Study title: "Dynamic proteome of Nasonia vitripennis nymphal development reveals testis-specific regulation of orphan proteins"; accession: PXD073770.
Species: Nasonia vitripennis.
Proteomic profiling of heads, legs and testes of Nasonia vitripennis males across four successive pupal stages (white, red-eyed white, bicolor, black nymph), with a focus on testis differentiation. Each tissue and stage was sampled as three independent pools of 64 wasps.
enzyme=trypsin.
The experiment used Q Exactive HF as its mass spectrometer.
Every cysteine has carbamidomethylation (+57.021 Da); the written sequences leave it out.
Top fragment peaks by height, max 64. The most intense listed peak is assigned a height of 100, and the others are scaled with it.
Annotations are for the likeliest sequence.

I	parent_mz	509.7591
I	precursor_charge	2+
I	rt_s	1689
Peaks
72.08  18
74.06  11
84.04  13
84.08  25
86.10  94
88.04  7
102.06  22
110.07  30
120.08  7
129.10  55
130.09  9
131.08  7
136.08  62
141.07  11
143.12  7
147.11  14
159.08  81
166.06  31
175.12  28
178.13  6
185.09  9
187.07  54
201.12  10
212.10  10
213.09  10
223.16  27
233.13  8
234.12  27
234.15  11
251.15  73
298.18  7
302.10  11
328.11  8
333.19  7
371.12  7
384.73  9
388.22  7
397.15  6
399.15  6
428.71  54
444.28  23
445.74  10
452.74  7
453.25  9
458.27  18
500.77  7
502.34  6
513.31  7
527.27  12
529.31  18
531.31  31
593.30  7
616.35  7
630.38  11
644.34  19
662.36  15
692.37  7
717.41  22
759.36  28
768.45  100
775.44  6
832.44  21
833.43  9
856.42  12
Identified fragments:
  147.11 y1 +K
  234.15 y2 +S
  444.28 y4 +PI
  531.31 y5 +S
  630.38 y6 +V
  717.41 y7 +S
  832.44 y8 +D
  187.07 b2 +DA
  302.10 b3 +D
  129.10 y1-H2O
  130.09 y1-NH3
  513.31 y5-H2O
  371.12 b4-H2O
  88.04 a1
  159.08 a2
  298.18 int SPI
  72.08 imm(V)
  84.08 imm(K-NH3)
  86.10 imm(L/I)
Proposed sequence: DADSVSPISK - 0.99
Modifications: none
Formula: C42H71N11O18
Precursor error: +5.7 ppm
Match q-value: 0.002
Precursor neutral mass: 1017.504 Da
Termini: one end was not made by the enzyme
Residues the ladder does not order: D1-A2, P7-I8